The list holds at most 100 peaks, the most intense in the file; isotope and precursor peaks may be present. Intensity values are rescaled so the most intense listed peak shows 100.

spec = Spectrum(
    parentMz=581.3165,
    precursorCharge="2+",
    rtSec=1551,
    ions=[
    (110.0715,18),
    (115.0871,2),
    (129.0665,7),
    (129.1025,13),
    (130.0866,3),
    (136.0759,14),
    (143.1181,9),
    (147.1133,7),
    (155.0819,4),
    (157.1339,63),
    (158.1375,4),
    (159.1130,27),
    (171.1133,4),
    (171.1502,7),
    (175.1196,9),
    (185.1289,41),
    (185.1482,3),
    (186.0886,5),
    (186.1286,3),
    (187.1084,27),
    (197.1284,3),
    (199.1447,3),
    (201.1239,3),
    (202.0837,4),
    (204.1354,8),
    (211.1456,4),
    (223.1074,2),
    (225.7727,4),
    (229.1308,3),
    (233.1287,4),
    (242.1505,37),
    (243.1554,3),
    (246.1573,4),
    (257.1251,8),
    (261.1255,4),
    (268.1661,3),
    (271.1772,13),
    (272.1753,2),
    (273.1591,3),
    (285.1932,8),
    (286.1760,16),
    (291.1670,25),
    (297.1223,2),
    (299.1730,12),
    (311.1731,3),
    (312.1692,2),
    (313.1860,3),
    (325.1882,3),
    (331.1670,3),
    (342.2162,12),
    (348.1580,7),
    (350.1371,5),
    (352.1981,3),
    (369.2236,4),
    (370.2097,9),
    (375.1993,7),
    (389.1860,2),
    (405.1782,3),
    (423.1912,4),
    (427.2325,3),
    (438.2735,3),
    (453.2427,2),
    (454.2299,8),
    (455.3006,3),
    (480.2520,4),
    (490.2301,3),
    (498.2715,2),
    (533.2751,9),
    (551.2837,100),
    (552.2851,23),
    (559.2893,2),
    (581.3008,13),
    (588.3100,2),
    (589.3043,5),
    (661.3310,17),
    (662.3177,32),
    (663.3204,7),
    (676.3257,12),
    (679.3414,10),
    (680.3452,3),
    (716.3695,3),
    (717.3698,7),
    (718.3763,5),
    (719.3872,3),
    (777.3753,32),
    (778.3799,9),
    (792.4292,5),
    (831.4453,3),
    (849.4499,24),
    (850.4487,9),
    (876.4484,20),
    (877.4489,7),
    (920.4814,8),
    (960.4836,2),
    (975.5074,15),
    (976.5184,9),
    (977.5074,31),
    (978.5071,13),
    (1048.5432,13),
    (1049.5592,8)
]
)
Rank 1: LAGAGIQPYSGK
Certainty: very high
Mods: none | Chemical formula: C52H84N14O16 | Intensity explained: 66% | Observed mass: 1160.618 Da | Order not shown by the fragments: none
Fragment matches:
129.07  internal AG
129.10  y_1-H2O
130.09  y_1-NH3
136.08  imm Y
143.12  internal GI-CO
147.11  y_1
157.13  a_2
158.14  a_2 M+1
171.11  internal GI
185.13  b_2
186.09  internal GAG
187.11  y_2-NH3
204.14  y_2
233.13  internal PY-CO
242.15  b_3
243.16  b_3 M+1
257.13  internal AGAG
261.13  internal PY
273.16  y_3-H2O
285.19  a_4
291.17  y_3
299.17  internal GIQ
313.19  b_4
331.17  y_6-H2O++
342.22  a_5
348.16  internal PYS
352.20  b_5-H2O
370.21  b_5
389.19  internal QPY
405.18  internal PYSG
454.23  y_4
480.25  y_10-H2O++
533.28  y_5-H2O
551.28  y_5
552.29  y_5 M+1
661.33  y_6-H2O
662.32  y_6-NH3
663.32  y_6-NH3 M+1
679.34  y_6
680.35  y_6 M+1
792.43  y_7
831.45  y_8-H2O
849.45  y_8
850.45  y_8 M+1
920.48  y_9
960.48  y_10-NH3
977.51  y_10
978.51  y_10 M+1
1048.54  y_11

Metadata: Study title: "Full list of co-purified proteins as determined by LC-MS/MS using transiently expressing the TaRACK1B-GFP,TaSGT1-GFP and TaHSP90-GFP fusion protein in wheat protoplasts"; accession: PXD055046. organism=Triticum aestivum. Sample conditions: material: protoplasts; genotype: transient expression of TaSGT1-GFP; treatment: bait TaSGT1-GFP; time: 16 h after transfection; extract: immunoprecipitation eluate. Enzymatic digestion was performed using trypsin. The peptide ions were fragmented by HCD.